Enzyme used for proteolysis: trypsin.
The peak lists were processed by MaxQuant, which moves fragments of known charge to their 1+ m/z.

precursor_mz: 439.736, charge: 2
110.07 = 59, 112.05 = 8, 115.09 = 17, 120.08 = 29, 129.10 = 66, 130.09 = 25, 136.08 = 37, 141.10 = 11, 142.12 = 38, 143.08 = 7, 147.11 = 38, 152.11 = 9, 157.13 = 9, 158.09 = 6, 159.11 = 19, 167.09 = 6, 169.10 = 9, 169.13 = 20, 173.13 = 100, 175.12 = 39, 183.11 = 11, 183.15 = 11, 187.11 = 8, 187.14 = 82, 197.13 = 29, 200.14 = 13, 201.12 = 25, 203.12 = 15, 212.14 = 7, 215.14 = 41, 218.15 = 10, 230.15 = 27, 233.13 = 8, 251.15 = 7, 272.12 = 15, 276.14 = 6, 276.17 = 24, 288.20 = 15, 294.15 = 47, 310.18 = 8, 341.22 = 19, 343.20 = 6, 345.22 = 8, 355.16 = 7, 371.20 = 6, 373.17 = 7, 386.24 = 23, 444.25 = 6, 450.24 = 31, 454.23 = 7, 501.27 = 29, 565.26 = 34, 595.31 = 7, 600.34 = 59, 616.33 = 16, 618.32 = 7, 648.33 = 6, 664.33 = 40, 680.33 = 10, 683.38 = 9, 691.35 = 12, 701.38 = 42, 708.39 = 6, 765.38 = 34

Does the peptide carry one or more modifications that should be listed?
Yes. To be listed: oxidation on M7.

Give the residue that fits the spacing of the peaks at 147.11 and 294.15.
Spacing 147.04 -> methionine (M) with oxidation, residue mass 147.04.

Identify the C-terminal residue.
K, that is, lysine.

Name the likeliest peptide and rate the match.
ITVDGVM(+15.99)K
Certainty: very high

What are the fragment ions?
129.10 -> y1-H2O, 130.09 -> y1-NH3, 147.11 -> y1, 187.14 -> a2, 197.13 -> b2-H2O, 215.14 -> b2, 230.15 -> y2-CH4SO, 272.12 -> internal-VDG, 276.14 -> y2-H2O, 294.15 -> y2, 373.17 -> internal-TVDG, 386.24 -> y4-CH4SO, 450.24 -> y4, 501.27 -> y5-CH4SO, 565.26 -> y5, 600.34 -> y6-CH4SO, 664.33 -> y6, 701.38 -> y7-CH4SO, 765.38 -> y7

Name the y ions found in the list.
y1, y2, y4, y5, y6 and y7.